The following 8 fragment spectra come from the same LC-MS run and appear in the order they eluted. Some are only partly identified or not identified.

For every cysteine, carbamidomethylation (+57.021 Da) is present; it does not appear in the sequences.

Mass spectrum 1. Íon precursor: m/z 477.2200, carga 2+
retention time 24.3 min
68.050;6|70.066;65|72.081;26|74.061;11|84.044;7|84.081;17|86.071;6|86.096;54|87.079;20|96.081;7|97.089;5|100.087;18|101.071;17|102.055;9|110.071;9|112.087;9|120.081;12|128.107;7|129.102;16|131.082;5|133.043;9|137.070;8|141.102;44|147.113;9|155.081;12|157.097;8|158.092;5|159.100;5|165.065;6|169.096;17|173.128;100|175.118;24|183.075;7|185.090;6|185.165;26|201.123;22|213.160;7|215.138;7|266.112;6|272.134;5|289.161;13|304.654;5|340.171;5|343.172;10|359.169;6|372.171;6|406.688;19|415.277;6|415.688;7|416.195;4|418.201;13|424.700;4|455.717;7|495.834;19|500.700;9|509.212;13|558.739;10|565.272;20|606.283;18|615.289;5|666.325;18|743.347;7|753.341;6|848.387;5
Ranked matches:
- ELEFMER (prob. 75%)
- other (prob. 25%)
Interpreted peaks:
68.050;6 unassigned|70.066;65 unassigned|72.081;26 unassigned|74.061;11 unassigned|84.044;7 imm(E-H2O)|84.081;17 unassigned|86.071;6 unassigned|86.096;54 imm(L/I)|87.079;20 unassigned|96.081;7 unassigned|97.089;5 unassigned|100.087;18 unassigned|101.071;17 unassigned|102.055;9 a1|110.071;9 unassigned|112.087;9 imm(R-NH3)|120.081;12 imm(F)|128.107;7 unassigned|129.102;16 unassigned|131.082;5 unassigned|133.043;9 unassigned|137.070;8 unassigned|141.102;44 unassigned|147.113;9 unassigned|155.081;12 unassigned|157.097;8 unassigned|158.092;5 y1-NH3|159.100;5 unassigned|165.065;6 unassigned|169.096;17 unassigned|173.128;100 unassigned|175.118;24 y1|183.075;7 unassigned|185.090;6 unassigned|185.165;26 unassigned|201.123;22 unassigned|213.160;7 unassigned|215.138;7 a2|266.112;6 unassigned|272.134;5 unassigned|289.161;13 unassigned|304.654;5 unassigned|340.171;5 unassigned|343.172;10 unassigned|359.169;6 unassigned|372.171;6 b3|406.688;19 unassigned|415.277;6 unassigned|415.688;7 unassigned|416.195;4 unassigned|418.201;13 unassigned|424.700;4 unassigned|455.717;7 unassigned|495.834;19 unassigned|500.700;9 unassigned|509.212;13 unassigned|558.739;10 unassigned|565.272;20 unassigned|606.283;18 unassigned|615.289;5 unassigned|666.325;18 unassigned|743.347;7 unassigned|753.341;6 unassigned|848.387;5 unassigned

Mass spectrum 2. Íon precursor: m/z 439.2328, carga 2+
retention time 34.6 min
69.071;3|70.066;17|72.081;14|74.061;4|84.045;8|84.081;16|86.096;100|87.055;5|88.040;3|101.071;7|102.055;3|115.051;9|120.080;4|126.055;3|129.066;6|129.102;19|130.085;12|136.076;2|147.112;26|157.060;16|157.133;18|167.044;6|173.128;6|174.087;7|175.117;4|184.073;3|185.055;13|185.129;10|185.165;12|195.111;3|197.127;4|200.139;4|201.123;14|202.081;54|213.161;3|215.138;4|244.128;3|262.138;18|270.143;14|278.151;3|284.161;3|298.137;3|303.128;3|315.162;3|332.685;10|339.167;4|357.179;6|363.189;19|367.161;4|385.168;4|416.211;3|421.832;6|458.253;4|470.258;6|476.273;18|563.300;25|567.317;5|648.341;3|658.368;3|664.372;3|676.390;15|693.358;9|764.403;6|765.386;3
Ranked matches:
- SNLSLTDK (prob. 99%)
Interpreted peaks:
69.071;3 unassigned|70.066;17 unassigned|72.081;14 unassigned|74.061;4 imm(T)|84.045;8 unassigned|84.081;16 imm(K-NH3)|86.096;100 imm(L/I)|87.055;5 imm(N)|88.040;3 imm(D)|101.071;7 unassigned|102.055;3 unassigned|115.051;9 unassigned|120.080;4 unassigned|126.055;3 unassigned|129.066;6 unassigned|129.102;19 y1-H2O|130.085;12 y1-NH3|136.076;2 unassigned|147.112;26 y1|157.060;16 unassigned|157.133;18 unassigned|167.044;6 unassigned|173.128;6 int LS-CO|174.087;7 a2|175.117;4 unassigned|184.073;3 b2-H2O|185.055;13 b2-NH3|185.129;10 unassigned|185.165;12 unassigned|195.111;3 unassigned|197.127;4 int LT-H2O|200.139;4 unassigned|201.123;14 int LS|202.081;54 b2|213.161;3 unassigned|215.138;4 int LT|244.128;3 y2-H2O|262.138;18 y2|270.143;14 unassigned|278.151;3 unassigned|284.161;3 unassigned|298.137;3 b3-NH3|303.128;3 unassigned|315.162;3 b3|332.685;10 unassigned|339.167;4 unassigned|357.179;6 unassigned|363.189;19 y3|367.161;4 unassigned|385.168;4 b4-NH3|416.211;3 unassigned|421.832;6 unassigned|458.253;4 y4-H2O|470.258;6 unassigned|476.273;18 y4|563.300;25 y5|567.317;5 unassigned|648.341;3 unassigned|658.368;3 y6-H2O|664.372;3 unassigned|676.390;15 y6|693.358;9 unassigned|764.403;6 unassigned|765.386;3 unassigned

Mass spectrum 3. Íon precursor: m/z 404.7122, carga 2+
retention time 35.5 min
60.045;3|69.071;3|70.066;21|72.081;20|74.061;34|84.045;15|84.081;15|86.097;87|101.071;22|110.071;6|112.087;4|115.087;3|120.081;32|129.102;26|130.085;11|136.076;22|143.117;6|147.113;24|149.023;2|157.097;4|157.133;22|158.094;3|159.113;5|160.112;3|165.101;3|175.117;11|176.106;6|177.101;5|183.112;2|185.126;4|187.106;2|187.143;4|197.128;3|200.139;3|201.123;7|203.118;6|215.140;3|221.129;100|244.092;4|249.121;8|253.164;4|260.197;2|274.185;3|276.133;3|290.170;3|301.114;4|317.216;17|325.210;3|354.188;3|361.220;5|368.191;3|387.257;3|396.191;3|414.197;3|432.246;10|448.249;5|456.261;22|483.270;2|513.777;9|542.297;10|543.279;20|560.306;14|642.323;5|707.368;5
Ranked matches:
- TFQDGLK (prob. 99%)
Interpreted peaks:
60.045;3 unassigned|69.071;3 unassigned|70.066;21 unassigned|72.081;20 unassigned|74.061;34 a1|84.045;15 imm(Q-NH3)|84.081;15 imm(K-NH3)|86.097;87 imm(L/I)|101.071;22 imm(Q)|110.071;6 unassigned|112.087;4 unassigned|115.087;3 unassigned|120.081;32 imm(F)|129.102;26 y1-H2O|130.085;11 y1-NH3|136.076;22 unassigned|143.117;6 unassigned|147.113;24 y1|149.023;2 unassigned|157.097;4 unassigned|157.133;22 unassigned|158.094;3 unassigned|159.113;5 unassigned|160.112;3 unassigned|165.101;3 unassigned|175.117;11 unassigned|176.106;6 unassigned|177.101;5 unassigned|183.112;2 unassigned|185.126;4 unassigned|187.106;2 unassigned|187.143;4 unassigned|197.128;3 unassigned|200.139;3 unassigned|201.123;7 unassigned|203.118;6 unassigned|215.140;3 unassigned|221.129;100 a2|244.092;4 int QD|249.121;8 b2|253.164;4 unassigned|260.197;2 y2|274.185;3 unassigned|276.133;3 int FQ|290.170;3 unassigned|301.114;4 int QDG|317.216;17 y3|325.210;3 unassigned|354.188;3 y6++|361.220;5 unassigned|368.191;3 unassigned|387.257;3 unassigned|396.191;3 unassigned|414.197;3 int QDGL|432.246;10 y4|448.249;5 unassigned|456.261;22 unassigned|483.270;2 unassigned|513.777;9 unassigned|542.297;10 y5-H2O|543.279;20 y5-NH3|560.306;14 y5|642.323;5 unassigned|707.368;5 y6

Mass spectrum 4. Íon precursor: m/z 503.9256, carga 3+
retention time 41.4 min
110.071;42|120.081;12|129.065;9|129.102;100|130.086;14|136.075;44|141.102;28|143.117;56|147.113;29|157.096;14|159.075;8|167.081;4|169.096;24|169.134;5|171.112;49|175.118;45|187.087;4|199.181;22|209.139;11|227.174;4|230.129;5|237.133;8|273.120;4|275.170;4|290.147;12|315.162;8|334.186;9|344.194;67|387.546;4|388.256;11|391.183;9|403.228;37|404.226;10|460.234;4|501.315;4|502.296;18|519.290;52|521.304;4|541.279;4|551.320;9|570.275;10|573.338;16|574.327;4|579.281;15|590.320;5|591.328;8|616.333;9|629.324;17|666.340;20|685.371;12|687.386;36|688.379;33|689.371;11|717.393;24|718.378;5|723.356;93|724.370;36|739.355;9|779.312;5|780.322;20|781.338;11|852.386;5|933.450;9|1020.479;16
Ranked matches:
- GVPVHSASSDAVIDR (prob. 99%)
Interpreted peaks:
110.071;42 imm(H)|120.081;12 unassigned|129.065;9 unassigned|129.102;100 a2|130.086;14 unassigned|136.075;44 unassigned|141.102;28 unassigned|143.117;56 unassigned|147.113;29 unassigned|157.096;14 b2|159.075;8 unassigned|167.081;4 unassigned|169.096;24 unassigned|169.134;5 unassigned|171.112;49 unassigned|175.118;45 y1|187.087;4 unassigned|199.181;22 unassigned|209.139;11 unassigned|227.174;4 unassigned|230.129;5 unassigned|237.133;8 unassigned|273.120;4 y2-NH3|275.170;4 unassigned|290.147;12 y2|315.162;8 unassigned|334.186;9 int PVH|344.194;67 unassigned|387.546;4 unassigned|388.256;11 unassigned|391.183;9 unassigned|403.228;37 y3|404.226;10 unassigned|460.234;4 unassigned|501.315;4 unassigned|502.296;18 y4|519.290;52 unassigned|521.304;4 unassigned|541.279;4 unassigned|551.320;9 unassigned|570.275;10 y11-H2O++|573.338;16 y5|574.327;4 unassigned|579.281;15 y11++|590.320;5 unassigned|591.328;8 unassigned|616.333;9 unassigned|629.324;17 unassigned|666.340;20 unassigned|685.371;12 unassigned|687.386;36 unassigned|688.379;33 unassigned|689.371;11 unassigned|717.393;24 unassigned|718.378;5 unassigned|723.356;93 unassigned|724.370;36 unassigned|739.355;9 unassigned|779.312;5 unassigned|780.322;20 unassigned|781.338;11 unassigned|852.386;5 unassigned|933.450;9 y9|1020.479;16 y10

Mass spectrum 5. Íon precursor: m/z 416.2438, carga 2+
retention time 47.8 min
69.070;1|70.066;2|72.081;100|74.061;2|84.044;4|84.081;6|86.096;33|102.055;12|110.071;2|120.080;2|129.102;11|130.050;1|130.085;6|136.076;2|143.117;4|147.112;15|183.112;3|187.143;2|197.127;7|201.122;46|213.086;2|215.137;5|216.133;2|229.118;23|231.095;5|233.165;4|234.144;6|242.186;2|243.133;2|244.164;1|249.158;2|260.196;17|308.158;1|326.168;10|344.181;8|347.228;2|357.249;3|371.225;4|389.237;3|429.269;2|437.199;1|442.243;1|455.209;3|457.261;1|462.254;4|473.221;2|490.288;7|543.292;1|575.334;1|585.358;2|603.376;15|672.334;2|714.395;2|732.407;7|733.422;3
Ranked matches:
- VELTEIK (prob. 99%)
Interpreted peaks:
69.070;1 unassigned|70.066;2 unassigned|72.081;100 imm(V)|74.061;2 imm(T)|84.044;4 imm(E-H2O)|84.081;6 imm(K-NH3)|86.096;33 imm(L/I)|102.055;12 imm(E)|110.071;2 unassigned|120.080;2 unassigned|129.102;11 y1-H2O|130.050;1 unassigned|130.085;6 y1-NH3|136.076;2 unassigned|143.117;4 unassigned|147.112;15 y1|183.112;3 unassigned|187.143;2 int LT-CO|197.127;7 int LT-H2O|201.122;46 a2|213.086;2 int TE-H2O|215.137;5 int LT|216.133;2 unassigned|229.118;23 b2|231.095;5 int TE|233.165;4 unassigned|234.144;6 unassigned|242.186;2 y2-H2O|243.133;2 int EL|244.164;1 unassigned|249.158;2 unassigned|260.196;17 y2|308.158;1 unassigned|326.168;10 int ELT-H2O|344.181;8 int ELT|347.228;2 unassigned|357.249;3 unassigned|371.225;4 y3-H2O|389.237;3 y3|429.269;2 unassigned|437.199;1 unassigned|442.243;1 unassigned|455.209;3 unassigned|457.261;1 int LTEI|462.254;4 unassigned|473.221;2 int ELTE|490.288;7 y4|543.292;1 unassigned|575.334;1 unassigned|585.358;2 y5-H2O|603.376;15 y5|672.334;2 unassigned|714.395;2 y6-H2O|732.407;7 y6|733.422;3 unassigned

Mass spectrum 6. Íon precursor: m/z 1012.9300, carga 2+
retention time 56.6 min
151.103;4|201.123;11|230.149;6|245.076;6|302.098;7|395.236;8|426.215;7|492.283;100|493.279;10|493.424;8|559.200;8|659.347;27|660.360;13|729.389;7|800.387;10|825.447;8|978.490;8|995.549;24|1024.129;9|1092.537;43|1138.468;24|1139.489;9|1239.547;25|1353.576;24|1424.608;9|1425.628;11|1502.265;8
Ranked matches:
- LDEGDAANTGDETEDPFTK (prob. 90%)
Interpreted peaks:
151.103;4 unassigned|201.123;11 a2|230.149;6 y2-H2O|245.076;6 int DE|302.098;7 int DEG|395.236;8 y3|426.215;7 unassigned|492.283;100 y4|493.279;10 unassigned|493.424;8 unassigned|559.200;8 unassigned|659.347;27 unassigned|660.360;13 unassigned|729.389;7 unassigned|800.387;10 unassigned|825.447;8 unassigned|978.490;8 unassigned|995.549;24 unassigned|1024.129;9 unassigned|1092.537;43 unassigned|1138.468;24 y10|1139.489;9 unassigned|1239.547;25 y11|1353.576;24 y12|1424.608;9 y13|1425.628;11 unassigned|1502.265;8 unassigned

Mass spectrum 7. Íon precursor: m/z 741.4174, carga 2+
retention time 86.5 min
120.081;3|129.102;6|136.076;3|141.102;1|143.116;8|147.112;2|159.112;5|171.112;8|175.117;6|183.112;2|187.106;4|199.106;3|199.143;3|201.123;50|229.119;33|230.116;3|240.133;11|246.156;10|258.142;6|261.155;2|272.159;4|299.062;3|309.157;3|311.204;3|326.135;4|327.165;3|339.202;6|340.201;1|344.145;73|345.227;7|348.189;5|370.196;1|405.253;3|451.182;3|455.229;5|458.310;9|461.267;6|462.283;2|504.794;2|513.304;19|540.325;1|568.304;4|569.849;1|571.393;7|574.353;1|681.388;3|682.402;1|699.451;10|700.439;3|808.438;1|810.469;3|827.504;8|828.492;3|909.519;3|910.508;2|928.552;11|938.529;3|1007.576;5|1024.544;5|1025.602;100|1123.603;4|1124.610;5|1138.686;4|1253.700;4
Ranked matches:
- DLDLPTQQILVAR (prob. 99%)
Interpreted peaks:
120.081;3 unassigned|129.102;6 unassigned|136.076;3 unassigned|141.102;1 unassigned|143.116;8 int VA-CO|147.112;2 unassigned|159.112;5 unassigned|171.112;8 int VA|175.117;6 y1|183.112;2 unassigned|187.106;4 unassigned|199.106;3 int PT|199.143;3 unassigned|201.123;50 a2|229.119;33 b2|230.116;3 unassigned|240.133;11 unassigned|246.156;10 y2|258.142;6 unassigned|261.155;2 unassigned|272.159;4 unassigned|299.062;3 unassigned|309.157;3 int PTQ-H2O|311.204;3 unassigned|326.135;4 b3-H2O|327.165;3 int PTQ|339.202;6 unassigned|340.201;1 unassigned|344.145;73 b3|345.227;7 y3|348.189;5 unassigned|370.196;1 unassigned|405.253;3 unassigned|451.182;3 unassigned|455.229;5 unassigned|458.310;9 y4|461.267;6 unassigned|462.283;2 unassigned|504.794;2 y9-NH3++|513.304;19 y9++|540.325;1 unassigned|568.304;4 int PTQQI|569.849;1 y10++|571.393;7 y5|574.353;1 unassigned|681.388;3 int PTQQIL|682.402;1 unassigned|699.451;10 y6|700.439;3 unassigned|808.438;1 unassigned|810.469;3 y7-NH3|827.504;8 y7|828.492;3 unassigned|909.519;3 unassigned|910.508;2 unassigned|928.552;11 y8|938.529;3 unassigned|1007.576;5 unassigned|1024.544;5 b9|1025.602;100 y9|1123.603;4 unassigned|1124.610;5 unassigned|1138.686;4 y10|1253.700;4 y11

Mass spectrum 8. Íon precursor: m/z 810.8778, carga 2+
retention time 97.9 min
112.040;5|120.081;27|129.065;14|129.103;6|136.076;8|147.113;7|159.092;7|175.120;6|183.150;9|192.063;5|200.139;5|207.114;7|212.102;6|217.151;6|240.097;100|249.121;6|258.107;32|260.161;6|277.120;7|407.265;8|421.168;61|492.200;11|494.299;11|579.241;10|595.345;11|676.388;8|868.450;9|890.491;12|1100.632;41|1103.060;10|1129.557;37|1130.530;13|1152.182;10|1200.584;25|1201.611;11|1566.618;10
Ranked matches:
- [+42.0106]-SQYASSSSWTSFLK (prob. 99%)
Interpreted peaks:
112.040;5 unassigned|120.081;27 imm(F)|129.065;14 unassigned|129.103;6 y1-H2O|136.076;8 imm(Y)|147.113;7 y1|159.092;7 imm(W)|175.120;6 unassigned|183.150;9 unassigned|192.063;5 unassigned|200.139;5 unassigned|207.114;7 unassigned|212.102;6 unassigned|217.151;6 unassigned|240.097;100 b2-H2O|249.121;6 unassigned|258.107;32 b2|260.161;6 unassigned|277.120;7 unassigned|407.265;8 y3|421.168;61 b3|492.200;11 b4|494.299;11 y4|579.241;10 b5|595.345;11 y5|676.388;8 unassigned|868.450;9 y7|890.491;12 unassigned|1100.632;41 unassigned|1103.060;10 unassigned|1129.557;37 y10|1130.530;13 unassigned|1152.182;10 unassigned|1200.584;25 y11|1201.611;11 unassigned|1566.618;10 unassigned

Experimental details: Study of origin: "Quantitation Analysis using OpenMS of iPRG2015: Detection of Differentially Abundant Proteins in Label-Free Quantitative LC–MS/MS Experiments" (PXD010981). Taxon: Saccharomyces cerevisiae. Yeast tryptic digest (200 ng) spiked with six protein digests; reduced, iodoacetamide-alkylated, trypsin digested; 110 min C18 nanoLC gradient on Easy-nLC 1000; Q Exactive DDA top-10 HCD, profile mode. Experimental condition: strain: S288c (ATCC 204508); material: tryptic digest of whole cells with spiked-in protein digests; spike-in mixture: sample 1. The protein sample was treated with trypsin for digestion. Note that the data were acquired on Q Exactive with HCD fragmentation.